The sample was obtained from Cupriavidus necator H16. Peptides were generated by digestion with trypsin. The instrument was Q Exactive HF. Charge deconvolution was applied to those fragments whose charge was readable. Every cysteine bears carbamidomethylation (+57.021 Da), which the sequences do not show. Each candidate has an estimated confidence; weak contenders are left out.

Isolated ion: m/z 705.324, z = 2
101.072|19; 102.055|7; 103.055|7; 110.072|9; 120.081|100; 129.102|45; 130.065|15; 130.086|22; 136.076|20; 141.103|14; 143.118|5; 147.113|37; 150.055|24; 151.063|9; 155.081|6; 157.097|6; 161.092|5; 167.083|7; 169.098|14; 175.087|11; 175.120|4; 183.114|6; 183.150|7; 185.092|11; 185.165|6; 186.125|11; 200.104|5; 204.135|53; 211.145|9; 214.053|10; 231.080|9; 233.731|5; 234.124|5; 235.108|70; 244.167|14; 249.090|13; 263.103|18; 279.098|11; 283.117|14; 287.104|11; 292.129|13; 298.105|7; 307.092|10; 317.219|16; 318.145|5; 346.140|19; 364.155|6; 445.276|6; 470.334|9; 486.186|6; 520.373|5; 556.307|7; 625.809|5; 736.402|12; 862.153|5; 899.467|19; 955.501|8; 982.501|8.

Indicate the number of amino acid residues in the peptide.
Length: 11 residues.

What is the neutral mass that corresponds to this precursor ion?
1408.633 Da, which is the difference m/z − 1.00728 multiplied by 2.

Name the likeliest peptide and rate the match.
1) DFTM[Oxidation]YYQQIGK | 0.99

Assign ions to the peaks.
{"147.11": "y1", "204.14": "y2", "317.22": "y3", "445.28": "y4", "736.40": "y6", "899.47": "y7", "263.10": "b2", "364.16": "b3", "129.10": "y1-H2O", "130.09": "y1-NH3", "186.13": "y2-H2O", "556.31": "y5-NH3", "982.50": "y8-CH4SO", "346.14": "b3-H2O", "235.11": "a2", "231.08": "internal TM[Oxidation]-H2O", "249.09": "internal TM[Oxidation]", "292.13": "internal YQ", "101.07": "Q immonium", "120.08": "F immonium", "136.08": "Y immonium"}